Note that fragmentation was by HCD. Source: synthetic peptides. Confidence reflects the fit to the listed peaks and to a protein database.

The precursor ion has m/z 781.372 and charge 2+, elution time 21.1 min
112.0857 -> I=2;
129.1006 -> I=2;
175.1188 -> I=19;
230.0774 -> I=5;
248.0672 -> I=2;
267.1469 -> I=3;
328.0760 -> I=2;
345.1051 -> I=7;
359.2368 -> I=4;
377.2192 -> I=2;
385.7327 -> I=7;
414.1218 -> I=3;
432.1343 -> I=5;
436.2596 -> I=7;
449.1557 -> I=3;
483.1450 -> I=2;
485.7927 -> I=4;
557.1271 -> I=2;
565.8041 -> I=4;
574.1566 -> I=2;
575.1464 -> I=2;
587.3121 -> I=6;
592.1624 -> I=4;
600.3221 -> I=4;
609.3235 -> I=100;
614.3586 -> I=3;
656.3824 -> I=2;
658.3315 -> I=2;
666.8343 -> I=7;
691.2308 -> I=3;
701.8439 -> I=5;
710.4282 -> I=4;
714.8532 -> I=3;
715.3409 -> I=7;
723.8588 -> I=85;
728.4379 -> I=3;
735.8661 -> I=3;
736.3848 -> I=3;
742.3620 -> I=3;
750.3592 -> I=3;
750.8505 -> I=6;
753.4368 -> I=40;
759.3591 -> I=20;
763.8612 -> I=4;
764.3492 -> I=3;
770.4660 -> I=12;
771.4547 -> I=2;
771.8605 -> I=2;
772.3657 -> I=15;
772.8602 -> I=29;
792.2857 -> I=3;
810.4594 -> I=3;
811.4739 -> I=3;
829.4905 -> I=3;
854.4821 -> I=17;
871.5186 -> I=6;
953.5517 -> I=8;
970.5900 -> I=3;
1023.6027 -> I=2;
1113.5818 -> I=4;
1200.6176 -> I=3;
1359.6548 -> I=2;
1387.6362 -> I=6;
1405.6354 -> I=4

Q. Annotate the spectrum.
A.
175.12	y1 +R
359.24	y3 +LA
770.47	y7
385.73	y7++
871.52	y8 +T
436.26	y8++
970.59	y9 +V
485.79	y9++
565.80	y10++ +C(cam)
609.32	y11++ +S
666.83	y12++ +D
723.86	y13++ +N
230.08	b2 +DN
345.11	b3 +D
432.13	b4 +S
592.16	b5 +C(cam)
691.23	b6 +V
792.29	b7 +T
1387.64	b13
656.38	y6-NH3
753.44	y7-NH3
377.22	y7-NH3++
854.48	y8-NH3
953.55	y9-NH3
1113.58	y10-NH3
1200.62	y11-NH3
600.32	y11-H2O++
658.33	y12-NH3++
714.85	y13-H2O++
715.34	y13-NH3++
328.08	b3-NH3
414.12	b4-H2O
574.16	b5-H2O
575.15	b5-NH3
772.37	parent-H2O++
772.86	parent-NH3++
112.09	imm. R-NH3

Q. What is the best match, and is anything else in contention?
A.
  DNDSC(cam)VTPGTRLAR - very high, 99%

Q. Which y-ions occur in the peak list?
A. y1, y3, y7, y8, y9, y10, y11, y12 and y13.

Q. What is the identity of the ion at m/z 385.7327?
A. The ion y7++ gives the peak at m/z 385.7327; it corresponds to the last 7 residues (PGTRLAR), charge 2+.